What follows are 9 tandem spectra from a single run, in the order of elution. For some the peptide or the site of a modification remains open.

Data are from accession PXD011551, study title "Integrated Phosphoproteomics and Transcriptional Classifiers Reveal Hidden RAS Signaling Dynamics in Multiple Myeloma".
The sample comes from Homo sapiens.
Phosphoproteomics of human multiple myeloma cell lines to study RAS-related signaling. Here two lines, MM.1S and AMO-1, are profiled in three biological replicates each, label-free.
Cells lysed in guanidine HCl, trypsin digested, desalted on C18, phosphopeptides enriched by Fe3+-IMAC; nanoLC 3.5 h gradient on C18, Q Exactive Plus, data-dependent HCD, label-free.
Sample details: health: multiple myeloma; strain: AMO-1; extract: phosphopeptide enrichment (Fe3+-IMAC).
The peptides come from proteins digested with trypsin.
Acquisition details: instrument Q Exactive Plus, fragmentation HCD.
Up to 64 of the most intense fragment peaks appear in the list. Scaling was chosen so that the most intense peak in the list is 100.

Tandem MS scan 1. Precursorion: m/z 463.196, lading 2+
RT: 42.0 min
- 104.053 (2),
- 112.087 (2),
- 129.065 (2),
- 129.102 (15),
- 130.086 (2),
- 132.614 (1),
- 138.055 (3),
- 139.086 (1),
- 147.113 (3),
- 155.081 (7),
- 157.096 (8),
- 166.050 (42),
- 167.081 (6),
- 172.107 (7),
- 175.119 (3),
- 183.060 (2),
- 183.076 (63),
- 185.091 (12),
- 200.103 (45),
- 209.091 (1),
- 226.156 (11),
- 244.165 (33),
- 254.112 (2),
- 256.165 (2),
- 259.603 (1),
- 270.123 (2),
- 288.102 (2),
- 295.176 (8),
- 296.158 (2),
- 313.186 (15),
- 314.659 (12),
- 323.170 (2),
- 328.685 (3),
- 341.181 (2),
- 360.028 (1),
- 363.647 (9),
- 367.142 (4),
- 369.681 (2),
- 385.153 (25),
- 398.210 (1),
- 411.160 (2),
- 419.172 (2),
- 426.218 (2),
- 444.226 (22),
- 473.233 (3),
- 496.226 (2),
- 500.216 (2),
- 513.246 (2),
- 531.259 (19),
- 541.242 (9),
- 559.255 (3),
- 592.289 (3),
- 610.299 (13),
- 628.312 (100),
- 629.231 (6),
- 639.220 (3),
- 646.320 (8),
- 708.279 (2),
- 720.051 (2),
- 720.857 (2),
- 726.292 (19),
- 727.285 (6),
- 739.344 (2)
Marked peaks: y1 +K = 147.113, y2 +P = 244.165, y3 +S[+79.9663] = 411.160, y5 +SM = 629.231, y6 +P = 726.292, y6^2 = 363.647, b2 +AQ = 200.103, y1-H2O = 129.102, y1-NH3 = 130.086, y2-H2O = 226.156, y3-H3PO4 = 313.186, y4-H3PO4 = 444.226, y5-H3PO4 = 531.259, y6-H3PO4 = 628.312, y6-H2O = 708.279, y6-H3PO4^2 = 314.659, b2-NH3 = 183.076, a2 = 172.107, internal-PS-CO = 157.096, internal-PS-H2O = 167.081, internal-PS = 185.091, immonium M = 104.053
Best match: AQPSMS[+79.9663]PK
ID confidence: 99%
Modifications: phosphorylation on S6; Theoretical neutral mass: 924.3776 Da; Share of listed intensity explained: 69%; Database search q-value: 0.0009; Taxon: Homo sapiens

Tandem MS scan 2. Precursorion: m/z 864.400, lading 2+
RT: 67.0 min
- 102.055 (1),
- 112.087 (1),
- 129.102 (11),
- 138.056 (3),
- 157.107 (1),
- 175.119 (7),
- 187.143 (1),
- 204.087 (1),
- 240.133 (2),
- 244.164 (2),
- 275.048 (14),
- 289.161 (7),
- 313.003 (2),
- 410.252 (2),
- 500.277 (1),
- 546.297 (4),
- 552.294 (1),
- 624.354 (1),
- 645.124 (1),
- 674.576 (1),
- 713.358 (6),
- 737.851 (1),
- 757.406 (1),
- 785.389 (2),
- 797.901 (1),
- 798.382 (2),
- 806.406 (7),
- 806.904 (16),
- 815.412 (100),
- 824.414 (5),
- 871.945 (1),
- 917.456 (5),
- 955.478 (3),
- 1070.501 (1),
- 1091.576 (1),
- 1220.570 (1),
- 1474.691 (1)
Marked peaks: y1 +R = 175.119, y2 +N = 289.161, y4 +KE = 546.297, y7 +IEE = 917.456, y10 +TSD = 1220.570, y1-H2O = 157.107, b4-H3PO4 = 410.252, b7-H3PO4 = 713.358, b9-H3PO4 = 955.478, parent-H3PO4^2 = 815.412, immonium E = 102.055, immonium R-NH3 = 112.087
Best match: RLAS[+79.9663]TSDIEEKENR
ID confidence: 85%
Modifications: phosphorylation on S4; Theoretical neutral mass: 1726.7887 Da; Share of listed intensity explained: 63%; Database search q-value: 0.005; Taxon: Homo sapiens

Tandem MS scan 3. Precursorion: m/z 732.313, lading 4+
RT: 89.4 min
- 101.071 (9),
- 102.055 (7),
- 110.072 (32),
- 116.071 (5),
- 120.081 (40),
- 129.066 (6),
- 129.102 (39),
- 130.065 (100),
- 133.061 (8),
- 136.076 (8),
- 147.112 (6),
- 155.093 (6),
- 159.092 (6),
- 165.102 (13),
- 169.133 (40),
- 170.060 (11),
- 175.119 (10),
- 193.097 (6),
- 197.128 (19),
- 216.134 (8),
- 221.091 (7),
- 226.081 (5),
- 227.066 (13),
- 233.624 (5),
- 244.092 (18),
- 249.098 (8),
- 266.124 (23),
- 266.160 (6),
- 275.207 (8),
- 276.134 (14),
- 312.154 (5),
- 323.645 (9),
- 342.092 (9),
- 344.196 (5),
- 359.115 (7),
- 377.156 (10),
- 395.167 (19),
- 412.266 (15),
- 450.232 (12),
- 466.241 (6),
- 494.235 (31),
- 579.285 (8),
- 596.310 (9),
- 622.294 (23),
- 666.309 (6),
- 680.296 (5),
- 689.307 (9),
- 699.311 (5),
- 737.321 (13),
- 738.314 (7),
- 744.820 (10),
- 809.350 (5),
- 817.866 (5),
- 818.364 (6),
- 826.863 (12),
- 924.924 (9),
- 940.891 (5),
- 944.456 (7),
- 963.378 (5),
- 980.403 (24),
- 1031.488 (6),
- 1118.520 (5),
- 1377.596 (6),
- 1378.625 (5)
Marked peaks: y1 +K = 147.112, y2 +K = 275.207, y3 +H = 412.266, y9^3 = 377.156, b2 +HQ = 266.124, b3 +E = 395.167, b4 +V = 494.235, b5 +Q = 622.294, b6 +D = 737.321, b8 +QD = 980.403, y1-H2O = 129.102, y5-H3PO4 = 596.310, y8-H3PO4 = 944.456, y9-H3PO4 = 1031.488, y10-H3PO4 = 1118.520, y13-H3PO4 = 1377.596, y13-H3PO4^2 = 689.307, y15-H3PO4^2 = 826.863, y17-H3PO4^2 = 924.924, b2-NH3 = 249.098, b8-NH3 = 963.378, a4 = 466.241, internal-PV-CO = 169.133, internal-GY-CO = 193.097, internal-PV = 197.128, internal-GY = 221.091, internal-QD = 244.092, internal-HK = 266.160, internal-FQ = 276.134, internal-DPV = 312.154, internal-PVF = 344.196, immonium Q = 101.071, immonium E = 102.055, immonium H = 110.072, immonium F = 120.081, immonium Y = 136.076
Best match: HQEVQDQDPVFQGSDSSGYQS[+79.9663]DHKK
ID confidence: 95%
Modifications: phosphorylation on S21; Theoretical neutral mass: 2925.2203 Da; Share of listed intensity explained: 63%; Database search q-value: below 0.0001; Taxon: Homo sapiens

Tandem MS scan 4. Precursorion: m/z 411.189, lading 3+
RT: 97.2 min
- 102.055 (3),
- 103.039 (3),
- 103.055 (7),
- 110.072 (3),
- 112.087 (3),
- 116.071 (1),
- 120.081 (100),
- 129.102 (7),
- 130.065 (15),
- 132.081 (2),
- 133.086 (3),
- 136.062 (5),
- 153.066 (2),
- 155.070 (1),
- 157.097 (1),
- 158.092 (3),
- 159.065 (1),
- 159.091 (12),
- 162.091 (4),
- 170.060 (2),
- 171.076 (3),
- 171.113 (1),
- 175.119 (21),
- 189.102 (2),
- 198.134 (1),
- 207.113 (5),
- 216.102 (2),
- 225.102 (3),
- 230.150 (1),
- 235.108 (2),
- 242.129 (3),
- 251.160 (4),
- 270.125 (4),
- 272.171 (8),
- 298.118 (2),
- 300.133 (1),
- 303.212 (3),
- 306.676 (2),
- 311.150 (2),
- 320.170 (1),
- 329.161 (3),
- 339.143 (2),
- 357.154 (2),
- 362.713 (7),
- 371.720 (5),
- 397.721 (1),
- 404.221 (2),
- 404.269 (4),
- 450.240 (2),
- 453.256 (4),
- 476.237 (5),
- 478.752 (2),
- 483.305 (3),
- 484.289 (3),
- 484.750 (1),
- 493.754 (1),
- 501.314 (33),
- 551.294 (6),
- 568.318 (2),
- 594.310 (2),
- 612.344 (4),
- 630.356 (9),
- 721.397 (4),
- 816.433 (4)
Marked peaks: y1 +R = 175.119, y2 +K = 303.212, y4 +PT = 501.314, y4^2 = 251.160, y5 +E = 630.356, y6 +W = 816.433, b2 +FS = 235.108, y1-NH3 = 158.092, y4-H2O = 483.305, y4-NH3 = 484.289, y5-H2O = 612.344, y5-H2O^2 = 306.676, y7-H3PO4^2 = 450.240, y8-H3PO4^2 = 493.754, a2 = 207.113, internal-TK = 230.150, immonium E = 102.055, immonium R-NH3 = 112.087, immonium F = 120.081, immonium W = 159.091
Best match: FST[+79.9663]WEPTKR
ID confidence: 95%
Modifications: phosphorylation on T3; Theoretical neutral mass: 1230.5434 Da; Share of listed intensity explained: 61%; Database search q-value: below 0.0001; Taxon: Homo sapiens

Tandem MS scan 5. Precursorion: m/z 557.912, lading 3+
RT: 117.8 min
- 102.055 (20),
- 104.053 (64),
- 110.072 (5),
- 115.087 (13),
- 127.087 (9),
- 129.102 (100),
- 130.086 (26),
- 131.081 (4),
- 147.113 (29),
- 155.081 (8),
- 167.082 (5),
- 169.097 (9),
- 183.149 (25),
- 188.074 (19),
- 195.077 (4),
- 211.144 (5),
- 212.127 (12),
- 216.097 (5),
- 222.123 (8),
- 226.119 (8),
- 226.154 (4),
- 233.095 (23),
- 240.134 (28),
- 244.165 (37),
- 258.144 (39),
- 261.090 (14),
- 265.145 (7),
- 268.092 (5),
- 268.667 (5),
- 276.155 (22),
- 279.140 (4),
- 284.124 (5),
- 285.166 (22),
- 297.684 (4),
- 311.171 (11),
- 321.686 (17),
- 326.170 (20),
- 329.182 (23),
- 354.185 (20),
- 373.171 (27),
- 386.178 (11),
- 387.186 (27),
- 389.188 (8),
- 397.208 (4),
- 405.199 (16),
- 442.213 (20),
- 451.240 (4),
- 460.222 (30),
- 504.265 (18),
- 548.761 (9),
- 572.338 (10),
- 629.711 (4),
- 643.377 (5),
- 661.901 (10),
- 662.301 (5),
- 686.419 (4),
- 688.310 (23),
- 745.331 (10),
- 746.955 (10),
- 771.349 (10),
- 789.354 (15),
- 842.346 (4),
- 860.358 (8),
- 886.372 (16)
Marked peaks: y1 +K = 147.113, y2 +E = 276.155, y3 +E = 405.199, y4 +V = 504.265, b2 +ME = 261.090, b3 +K = 389.188, b4 +A = 460.222, b5^2 +P = 279.140, y1-H2O = 129.102, y1-NH3 = 130.086, y2-H2O = 258.144, y3-H2O = 387.186, y6-H3PO4 = 688.310, y7-H3PO4 = 789.354, b4-H2O = 442.213, a2 = 233.095, internal-EKA-H2O = 311.171, internal-PID = 326.170, internal-EKA = 329.182, internal-APID = 397.208, immonium E = 102.055, immonium M = 104.053
Best match: MEKAPIDTS[+79.9663]DVEEK
ID confidence: 80%
Alternative assignments: MEKAPIDT[+79.9663]SDVEEK (prob. 20%)
Localization is not certain.
Taxon: Homo sapiens

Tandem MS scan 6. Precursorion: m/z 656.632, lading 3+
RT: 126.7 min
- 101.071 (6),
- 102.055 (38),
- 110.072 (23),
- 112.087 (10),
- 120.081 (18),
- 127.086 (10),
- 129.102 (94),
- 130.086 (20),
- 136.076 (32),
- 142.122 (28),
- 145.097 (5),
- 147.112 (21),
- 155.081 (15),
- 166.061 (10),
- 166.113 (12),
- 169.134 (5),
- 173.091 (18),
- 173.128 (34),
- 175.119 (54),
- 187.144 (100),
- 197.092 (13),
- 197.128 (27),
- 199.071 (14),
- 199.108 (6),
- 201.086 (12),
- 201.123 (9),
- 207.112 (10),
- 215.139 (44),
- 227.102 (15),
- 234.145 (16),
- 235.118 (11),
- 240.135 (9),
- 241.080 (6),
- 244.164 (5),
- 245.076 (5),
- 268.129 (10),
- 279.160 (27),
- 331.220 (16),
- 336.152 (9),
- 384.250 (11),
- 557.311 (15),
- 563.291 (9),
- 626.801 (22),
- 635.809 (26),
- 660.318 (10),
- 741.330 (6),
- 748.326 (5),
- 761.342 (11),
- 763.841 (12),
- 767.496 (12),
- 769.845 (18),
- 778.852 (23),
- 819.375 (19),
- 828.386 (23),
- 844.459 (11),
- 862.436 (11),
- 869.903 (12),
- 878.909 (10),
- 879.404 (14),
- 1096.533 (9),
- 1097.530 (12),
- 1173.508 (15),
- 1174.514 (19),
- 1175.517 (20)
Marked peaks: y1 +R = 175.119, y2 +R = 331.220, y2^2 = 166.113, y4 +PE = 557.311, y4^2 = 279.160, b2 +IT = 215.139, y10-H3PO4^2 = 635.809, y13-H3PO4^2 = 778.852, y14-H3PO4^2 = 828.386, y15-H3PO4^2 = 878.909, b2-H2O = 197.128, a2 = 187.144, immonium E = 102.055, immonium H = 110.072, immonium R-NH3 = 112.087, immonium F = 120.081, y15-H3PO4^2 iso1 = 879.404
Best match: ITVGNDHFC[+57.0215]VST[+79.9663]PERR
ID confidence: 70%
Alternative assignments: ITVGNDHFC[+57.0215]VS[+79.9663]TPERR (prob. 20%)
Localization is not certain.
Taxon: Homo sapiens

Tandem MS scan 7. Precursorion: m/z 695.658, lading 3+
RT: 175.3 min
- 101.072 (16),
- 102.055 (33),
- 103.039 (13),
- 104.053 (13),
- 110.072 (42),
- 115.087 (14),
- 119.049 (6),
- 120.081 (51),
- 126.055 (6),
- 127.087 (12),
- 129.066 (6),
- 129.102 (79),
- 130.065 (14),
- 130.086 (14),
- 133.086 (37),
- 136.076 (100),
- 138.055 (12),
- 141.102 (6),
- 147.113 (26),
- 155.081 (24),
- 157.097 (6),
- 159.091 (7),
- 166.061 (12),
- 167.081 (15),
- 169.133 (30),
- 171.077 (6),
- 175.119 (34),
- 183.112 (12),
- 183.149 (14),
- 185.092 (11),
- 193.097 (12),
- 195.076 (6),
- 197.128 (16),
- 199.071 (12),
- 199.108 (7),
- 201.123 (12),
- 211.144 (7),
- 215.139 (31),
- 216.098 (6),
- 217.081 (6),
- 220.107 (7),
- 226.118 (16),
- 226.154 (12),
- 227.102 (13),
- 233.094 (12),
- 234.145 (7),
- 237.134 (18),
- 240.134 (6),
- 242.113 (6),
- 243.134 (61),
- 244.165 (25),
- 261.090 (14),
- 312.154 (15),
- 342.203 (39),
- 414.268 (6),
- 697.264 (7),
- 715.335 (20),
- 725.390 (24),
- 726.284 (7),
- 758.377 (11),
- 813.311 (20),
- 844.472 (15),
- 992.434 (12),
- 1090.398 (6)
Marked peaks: y1 +K = 147.113, y2 +P = 244.165, y7 = 726.284, y8 +S = 813.311, b2 +IE = 243.134, b3 +V = 342.203, y1-H2O = 129.102, y1-NH3 = 130.086, y2-H2O = 226.154, y3-H3PO4^2 = 157.097, y8-H3PO4 = 715.335, y11-H3PO4 = 992.434, a2 = 215.139, internal-PVD = 312.154, immonium E = 102.055, immonium Y = 136.076
Best match: IEVLPVDTGAGGYSGNSGS[+79.9663]PK
ID confidence: 75%
Alternative assignments: IEVLPVDTGAGGYSGNS[+79.9663]GSPK (prob. 15%)
Localization is not certain.
Taxon: Homo sapiens

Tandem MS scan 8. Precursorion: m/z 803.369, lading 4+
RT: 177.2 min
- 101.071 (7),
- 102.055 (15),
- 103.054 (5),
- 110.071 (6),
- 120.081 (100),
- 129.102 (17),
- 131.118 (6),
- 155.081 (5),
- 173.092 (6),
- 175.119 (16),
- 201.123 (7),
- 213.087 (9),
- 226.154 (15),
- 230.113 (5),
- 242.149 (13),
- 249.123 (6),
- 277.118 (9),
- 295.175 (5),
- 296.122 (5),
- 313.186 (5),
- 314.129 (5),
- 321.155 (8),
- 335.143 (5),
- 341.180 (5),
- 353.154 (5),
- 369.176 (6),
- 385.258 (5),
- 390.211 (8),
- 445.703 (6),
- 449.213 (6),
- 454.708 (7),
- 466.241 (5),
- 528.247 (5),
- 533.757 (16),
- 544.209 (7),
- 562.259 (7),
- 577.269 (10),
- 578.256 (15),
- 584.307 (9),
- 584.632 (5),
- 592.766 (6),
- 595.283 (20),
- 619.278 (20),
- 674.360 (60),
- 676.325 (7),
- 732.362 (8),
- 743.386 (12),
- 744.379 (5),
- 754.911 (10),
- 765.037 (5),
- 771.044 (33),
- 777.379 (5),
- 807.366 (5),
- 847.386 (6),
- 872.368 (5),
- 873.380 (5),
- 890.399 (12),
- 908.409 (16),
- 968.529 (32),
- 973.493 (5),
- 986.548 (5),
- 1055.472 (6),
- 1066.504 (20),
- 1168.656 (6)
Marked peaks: y1 +R = 175.119, y6 = 674.360, y9 +PKS[+79.9663] = 1066.504, y9^2 = 533.757, b3 +QSH = 353.154, b4 +L = 466.241, b5 +E = 595.283, b7 +PD = 807.366, b8 +T = 908.409, b8^2 = 454.708, b9 +F = 1055.472, b9^2 = 528.247, b10^2 +E = 592.766, y7-H3PO4 = 743.386, y9-H3PO4 = 968.529, y11-H3PO4 = 1168.656, b3-H2O = 335.143, b4-NH3 = 449.213, b5-H2O = 577.269, b5-NH3 = 578.256, b8-H2O = 890.399, b8-H2O^2 = 445.703, b11-H2O^2 = 619.278, a1 = 101.071, internal-AT-H2O = 155.081, internal-AT = 173.092, internal-VT = 201.123, internal-PD = 213.087, internal-PK = 226.154, internal-TQ = 230.113, internal-TF = 249.123, internal-FE = 277.118, immonium E = 102.055, immonium H = 110.071, immonium F = 120.081
Best match: QSHLEPDTFEATQDDMVTVPKS[+79.9663]PPAYAR
ID confidence: 90%
Modifications: phosphorylation on S22; Theoretical neutral mass: 3209.4377 Da; Share of listed intensity explained: 70%; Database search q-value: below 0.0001; Taxon: Homo sapiens

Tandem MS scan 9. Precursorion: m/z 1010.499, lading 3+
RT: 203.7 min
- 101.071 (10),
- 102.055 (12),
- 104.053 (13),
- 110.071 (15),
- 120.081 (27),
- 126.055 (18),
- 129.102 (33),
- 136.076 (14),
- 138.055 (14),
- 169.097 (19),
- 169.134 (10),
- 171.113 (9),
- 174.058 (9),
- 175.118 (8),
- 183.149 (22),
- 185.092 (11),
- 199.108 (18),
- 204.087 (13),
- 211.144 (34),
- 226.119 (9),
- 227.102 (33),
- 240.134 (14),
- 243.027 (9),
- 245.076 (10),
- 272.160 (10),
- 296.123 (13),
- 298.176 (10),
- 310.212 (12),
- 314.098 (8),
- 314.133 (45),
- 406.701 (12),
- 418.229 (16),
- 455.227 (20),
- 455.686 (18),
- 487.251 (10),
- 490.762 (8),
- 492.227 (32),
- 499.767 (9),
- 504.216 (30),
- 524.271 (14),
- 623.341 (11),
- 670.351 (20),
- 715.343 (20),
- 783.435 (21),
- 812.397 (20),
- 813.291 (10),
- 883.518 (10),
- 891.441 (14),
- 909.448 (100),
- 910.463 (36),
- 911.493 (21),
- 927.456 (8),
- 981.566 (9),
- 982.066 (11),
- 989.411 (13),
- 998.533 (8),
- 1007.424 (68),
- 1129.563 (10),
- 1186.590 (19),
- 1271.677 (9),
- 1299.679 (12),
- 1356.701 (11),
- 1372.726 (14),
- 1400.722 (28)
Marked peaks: y4 = 418.229, y8^2 = 455.686, y9 +P = 1007.424, y9^2 = 504.216, b6 = 670.351, b7 +L = 783.435, b8 +Q = 911.493, b9 +S = 998.533, b9^2 = 499.767, b10 +M = 1129.563, b11 +G = 1186.590, b12 +L = 1299.679, b13 +T = 1400.722, y1-H2O = 129.102, y5-H3PO4 = 487.251, y7-H3PO4 = 715.343, y8-H3PO4 = 812.397, y8-H3PO4^2 = 406.701, y9-H3PO4 = 909.448, y9-H2O = 989.411, y9-H3PO4^2 = 455.227, b9-H2O^2 = 490.762, a12 = 1271.677, a13 = 1372.726, internal-GL = 171.113, internal-PI-CO = 183.149, internal-SP = 185.092, internal-TP = 199.108, internal-PI = 211.144, internal-PE = 227.102, internal-GLT = 272.160, internal-PES-H2O = 296.123, internal-SPI = 298.176, internal-PIV = 310.212, internal-PES = 314.133, internal-PESPI = 524.271, internal-PESPIV = 623.341, immonium Q = 101.071, immonium E = 102.055, immonium M = 104.053
Best match: REAEALLQSMGLTPESPIVPPPMS[+79.9663]PSSK
ID confidence: 90%
Modifications: phosphorylation on S24; Theoretical neutral mass: 3028.4651 Da; Share of listed intensity explained: 71%; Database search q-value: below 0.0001; Taxon: Homo sapiens